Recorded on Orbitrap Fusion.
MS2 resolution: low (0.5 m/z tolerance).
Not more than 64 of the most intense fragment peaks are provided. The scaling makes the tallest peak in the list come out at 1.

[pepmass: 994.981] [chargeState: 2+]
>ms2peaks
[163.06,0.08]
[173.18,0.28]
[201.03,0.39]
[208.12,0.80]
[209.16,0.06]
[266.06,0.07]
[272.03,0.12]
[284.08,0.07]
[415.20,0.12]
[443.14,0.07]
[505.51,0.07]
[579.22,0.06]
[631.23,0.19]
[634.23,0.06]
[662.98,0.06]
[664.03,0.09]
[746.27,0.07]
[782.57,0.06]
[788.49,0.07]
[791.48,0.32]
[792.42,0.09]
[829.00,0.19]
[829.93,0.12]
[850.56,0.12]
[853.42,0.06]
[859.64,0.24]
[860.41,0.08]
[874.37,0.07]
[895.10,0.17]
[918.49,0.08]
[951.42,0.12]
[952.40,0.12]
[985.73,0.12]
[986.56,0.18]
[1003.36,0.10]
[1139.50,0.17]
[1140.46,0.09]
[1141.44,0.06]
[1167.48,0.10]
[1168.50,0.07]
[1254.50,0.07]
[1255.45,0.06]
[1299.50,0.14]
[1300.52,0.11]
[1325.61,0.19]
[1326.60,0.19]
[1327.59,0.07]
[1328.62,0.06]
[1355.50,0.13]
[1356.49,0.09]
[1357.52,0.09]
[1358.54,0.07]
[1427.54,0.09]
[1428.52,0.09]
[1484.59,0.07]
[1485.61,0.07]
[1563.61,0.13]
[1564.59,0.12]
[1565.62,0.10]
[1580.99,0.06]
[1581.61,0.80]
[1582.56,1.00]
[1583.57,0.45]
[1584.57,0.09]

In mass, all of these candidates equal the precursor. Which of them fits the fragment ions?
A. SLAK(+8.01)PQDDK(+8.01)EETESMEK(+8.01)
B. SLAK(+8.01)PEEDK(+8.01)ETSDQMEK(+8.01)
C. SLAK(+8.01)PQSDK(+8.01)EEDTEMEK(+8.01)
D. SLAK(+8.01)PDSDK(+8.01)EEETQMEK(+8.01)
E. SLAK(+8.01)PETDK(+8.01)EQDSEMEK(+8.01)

SLAK(+8.01)PETDK(+8.01)EQDSEMEK(+8.01) (E).

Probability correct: 99%
Peaks accounted for:
284.08: y2 +EK(+8.01)
415.20: y3 +M
631.23: y5 +SE
746.27: y6 +D
874.37: y7 +Q
1003.36: y8 +E
1139.50: y9 +K(+8.01)
1254.50: y10 +D
1355.50: y11 +T
1484.59: y12 +E
1581.61: y13 +P
791.48: y13²⁺
859.64: y14²⁺ +K(+8.01)
895.10: y15²⁺ +A
951.42: y16²⁺ +L
201.03: b2 +SL
272.03: b3 +A
634.23: b6 +K(+8.01)PE
986.56: b9 +TDK(+8.01)
853.42: b15²⁺
266.06: y2-H2O
1563.61: y13-H2O
173.18: a2
850.56: y14-H2O²⁺ or b8
985.73: parent-H2O²⁺
1140.46: y9 13C
1255.45: y10 13C
1356.49: y11 13C
1485.61: y12 13C